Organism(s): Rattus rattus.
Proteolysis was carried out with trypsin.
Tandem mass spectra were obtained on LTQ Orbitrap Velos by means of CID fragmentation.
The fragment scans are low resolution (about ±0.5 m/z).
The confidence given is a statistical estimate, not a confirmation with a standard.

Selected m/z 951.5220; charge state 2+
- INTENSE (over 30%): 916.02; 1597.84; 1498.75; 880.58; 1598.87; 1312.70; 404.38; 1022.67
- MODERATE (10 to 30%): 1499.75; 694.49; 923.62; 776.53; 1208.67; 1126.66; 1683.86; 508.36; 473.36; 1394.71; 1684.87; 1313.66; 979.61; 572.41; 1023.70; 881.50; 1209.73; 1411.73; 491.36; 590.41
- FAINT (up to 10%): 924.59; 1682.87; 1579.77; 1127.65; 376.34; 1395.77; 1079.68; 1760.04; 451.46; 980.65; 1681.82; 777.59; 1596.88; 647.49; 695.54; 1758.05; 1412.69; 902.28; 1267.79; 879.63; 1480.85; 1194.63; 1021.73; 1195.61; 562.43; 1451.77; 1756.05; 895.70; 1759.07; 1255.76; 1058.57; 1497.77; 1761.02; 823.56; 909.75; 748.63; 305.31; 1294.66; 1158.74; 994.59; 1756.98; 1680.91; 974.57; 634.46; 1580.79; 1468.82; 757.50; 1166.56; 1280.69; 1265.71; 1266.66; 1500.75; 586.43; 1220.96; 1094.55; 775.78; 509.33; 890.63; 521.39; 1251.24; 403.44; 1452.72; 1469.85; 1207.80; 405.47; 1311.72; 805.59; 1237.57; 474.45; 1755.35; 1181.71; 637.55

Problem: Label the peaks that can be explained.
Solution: 1498.75 = y12 | 880.58 = y6 | 1312.70 = y10 | 404.38 = b1 | 1022.67 = b7 | 1499.75 = y12 M+1 | 694.49 = y4 | 923.62 = b6 | 776.53 = b5 | 1208.67 = b9 | 1126.66 = y8 | 508.36 = y2 | 473.36 = b2-H2O | 1394.71 = b11 | 1313.66 = y10 M+1 | 979.61 = y7 | 572.41 = b3-H2O | 1023.70 = b7 M+1 | 881.50 = y6 M+1 | 1209.73 = b9 M+1 | 1411.73 = y11 | 491.36 = b2 | 590.41 = b3 | 924.59 = b6 M+1 | 1127.65 = y8 M+1 | 376.34 = a1 | 1395.77 = b11 M+1 | 1079.68 = b8 | 451.46 = y1 | 980.65 = y7 M+1 | 777.59 = b5 M+1 | 647.49 = b4 | 695.54 = y4 M+1 | 1412.69 = y11 M+1 | 1480.85 = y12-H2O | 562.43 = a3 | 1451.77 = b12 | 1255.76 = y9 | 823.56 = y5 | 1294.66 = y10-H2O | 1265.71 = b10 | 1266.66 = b10 M+1 | 509.33 = y2 M+1 | 1452.72 = b12 M+1 | 405.47 = b1 M+1 | 805.59 = y5-H2O | 474.45 = b2-H2O M+1 | 637.55 = y3

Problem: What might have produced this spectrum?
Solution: [iTRAQ8plex]-VSVGEFVGEGEGK[iTRAQ8plex]
Chance of being right: 99%

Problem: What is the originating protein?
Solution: Double-stranded RNA-binding protein Staufen homolog 1 (Stau1, Q66HP4, Rattus norvegicus), residues 197 to 209.

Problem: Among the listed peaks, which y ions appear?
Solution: y1, y2, y3, y4, y5, y6, y7, y8, y9, y10, y11 and y12.